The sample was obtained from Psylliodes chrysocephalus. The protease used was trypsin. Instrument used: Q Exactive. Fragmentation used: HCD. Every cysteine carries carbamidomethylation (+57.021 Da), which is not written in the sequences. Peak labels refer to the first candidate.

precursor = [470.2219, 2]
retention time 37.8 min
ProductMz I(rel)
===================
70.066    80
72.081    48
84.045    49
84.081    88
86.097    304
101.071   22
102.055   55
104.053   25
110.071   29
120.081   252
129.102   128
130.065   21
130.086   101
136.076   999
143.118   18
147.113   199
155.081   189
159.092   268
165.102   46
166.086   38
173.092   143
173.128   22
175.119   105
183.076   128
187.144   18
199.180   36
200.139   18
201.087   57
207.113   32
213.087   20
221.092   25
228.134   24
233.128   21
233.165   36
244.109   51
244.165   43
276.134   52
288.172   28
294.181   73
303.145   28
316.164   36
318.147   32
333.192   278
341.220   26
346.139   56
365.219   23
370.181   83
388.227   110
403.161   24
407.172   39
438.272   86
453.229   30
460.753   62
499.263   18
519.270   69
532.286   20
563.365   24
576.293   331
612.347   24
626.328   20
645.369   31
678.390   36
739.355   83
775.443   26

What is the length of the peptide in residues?
Residues: 7.

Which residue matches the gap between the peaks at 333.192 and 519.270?
Gap of 186.078 observed, consistent with residue mass 186.079 for tryptophan (W).

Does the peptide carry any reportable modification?
None.

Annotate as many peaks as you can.
136.08 = imm. Y, 576.29 = y4, 333.19 = y2, 159.09 = imm. W, 147.11 = y1, 173.09 = a2, 183.08 = b2-H2O, 129.10 = y1-H2O, 130.09 = y1-NH3, 84.08 = imm. K-NH3, 370.18 = y5++, 739.36 = y5, 519.27 = y3, 201.09 = b2, 346.14 = b3-H2O, 102.06 = a1, 244.11 = internal GW, 84.05 = imm. E-H2O, 407.17 = internal YGW, 316.16 = y2-NH3, 221.09 = internal YG, 403.16 = b4-H2O

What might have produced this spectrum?
1. EAYGWWK, 0.99